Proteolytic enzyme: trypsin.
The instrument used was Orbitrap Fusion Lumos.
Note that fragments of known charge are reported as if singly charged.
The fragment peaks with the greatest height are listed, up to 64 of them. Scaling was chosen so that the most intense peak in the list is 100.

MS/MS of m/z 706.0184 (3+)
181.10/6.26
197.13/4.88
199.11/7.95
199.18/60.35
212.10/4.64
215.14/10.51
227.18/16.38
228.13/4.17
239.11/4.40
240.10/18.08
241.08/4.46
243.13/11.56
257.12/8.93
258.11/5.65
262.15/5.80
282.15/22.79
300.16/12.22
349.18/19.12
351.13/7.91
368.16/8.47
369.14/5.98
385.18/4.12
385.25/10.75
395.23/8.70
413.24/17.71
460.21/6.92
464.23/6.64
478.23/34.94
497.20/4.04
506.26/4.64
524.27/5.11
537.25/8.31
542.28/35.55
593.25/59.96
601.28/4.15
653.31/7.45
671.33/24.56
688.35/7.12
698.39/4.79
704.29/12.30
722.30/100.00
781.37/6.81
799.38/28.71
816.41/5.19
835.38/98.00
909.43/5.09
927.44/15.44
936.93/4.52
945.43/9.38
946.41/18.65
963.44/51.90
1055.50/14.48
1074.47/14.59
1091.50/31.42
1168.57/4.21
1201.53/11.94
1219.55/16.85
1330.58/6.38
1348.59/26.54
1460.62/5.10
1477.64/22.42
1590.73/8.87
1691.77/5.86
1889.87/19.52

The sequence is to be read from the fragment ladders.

A neutral mass of 2115.033 Da follows from the precursor at m/z 706.0184 with charge 3+.

y-ion series, C-terminus onward, starting at 19.018 (water plus a proton):
y2 262.15: +243.13 = possibly D + K, or R + S
y3 349.18: +87.03 = S
y4 478.23: +129.05 = E
y5 593.25: +115.02 = D
y6 722.30: +129.05 = E
y7 835.38: +113.08 = L/I
y8 963.44: +128.06 = Q
y9 1091.50: +128.06 = Q
y10 1219.55: +128.05 = Q
y11 1348.59: +129.04 = E
y12 1477.64: +129.05 = E
y13 1590.73: +113.09 = L/I
y14 1691.77: +101.04 = T
y16 1889.87: +198.10 = possibly P + T
Difference between MH+ and the last y ion: 226.17 = a mass that would fit L/I + L/I

Putting the steps together: [226.17][198.10]TLEEQQQLEDES[243.13]. This is not a full sequence. L is written for L/I.

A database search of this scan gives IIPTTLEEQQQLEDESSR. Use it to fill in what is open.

226.17 Da is II, whose residues add up to 226.168.
198.10 Da is PT, whose residues add up to 198.100.
243.13 Da is SR, whose residues add up to 243.133.
Its calculated mass is 2115.033 Da, and the precursor gives 2115.033.

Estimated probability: 0.99
Assigned peaks:
mz,ion
722.30,y6
835.38,y7
199.18,a2
593.25,y5
963.44,y8
542.28,internal-PTTLE
478.23,y4
1091.50,y9
1348.59,y11
671.33,internal-PTTLEE
282.15,internal-PTT-H2O
1477.64,y12
1889.87,y16
349.18,y3
946.41,y8-NH3
240.10,internal-EQ-H2O
413.24,internal-IPTT
1219.55,y10
227.18,b2
1074.47,y9-NH3
704.29,y6-H2O
300.16,internal-PTT
243.13,internal-LE
215.14,internal-TL
257.12,internal-QQ
1590.73,y13
537.25,y9-H2O²⁺
199.11,internal-PT
460.21,y4-H2O
1330.58,y11-H2O
181.10,internal-PT-H2O
1691.77,y14
262.15,y2
258.11,internal-EQ
1460.62,y12-NH3
197.13,internal-TL-H2O
936.93,y16-NH3²⁺
601.28,y10-H2O²⁺
385.18,internal-QQQ